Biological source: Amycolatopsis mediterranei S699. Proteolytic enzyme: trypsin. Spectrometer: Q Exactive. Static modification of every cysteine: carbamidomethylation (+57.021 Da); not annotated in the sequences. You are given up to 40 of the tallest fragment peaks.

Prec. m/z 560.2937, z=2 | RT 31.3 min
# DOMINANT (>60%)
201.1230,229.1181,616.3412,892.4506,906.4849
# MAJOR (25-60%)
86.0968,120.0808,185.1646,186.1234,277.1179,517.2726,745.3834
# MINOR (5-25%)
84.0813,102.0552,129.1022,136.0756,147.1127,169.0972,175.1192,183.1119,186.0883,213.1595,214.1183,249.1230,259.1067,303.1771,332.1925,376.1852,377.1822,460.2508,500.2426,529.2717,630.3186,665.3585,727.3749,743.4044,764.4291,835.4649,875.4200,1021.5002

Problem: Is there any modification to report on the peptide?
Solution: No, none to report.

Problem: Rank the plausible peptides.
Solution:
#1 NVYLTPEQR: 0.99

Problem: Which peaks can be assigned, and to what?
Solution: 86.0968 (immonium L/I) | 102.0552 (immonium E) | 136.0756 (immonium Y) | 175.1192 (y1) | 186.1234 (a2) | 214.1183 (b2) | 303.1771 (y2) | 377.1822 (b3) | 529.2717 (y4) | 630.3186 (y5) | 743.4044 (y6)

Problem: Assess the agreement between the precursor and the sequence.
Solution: The deviation from the calculated m/z of 560.2933 is +0.7 ppm.

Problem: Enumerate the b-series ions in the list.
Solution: b2 and b3.

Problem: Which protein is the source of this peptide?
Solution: Pantothenate synthetase (panC, A0A9R0P708), residues 199 to 207.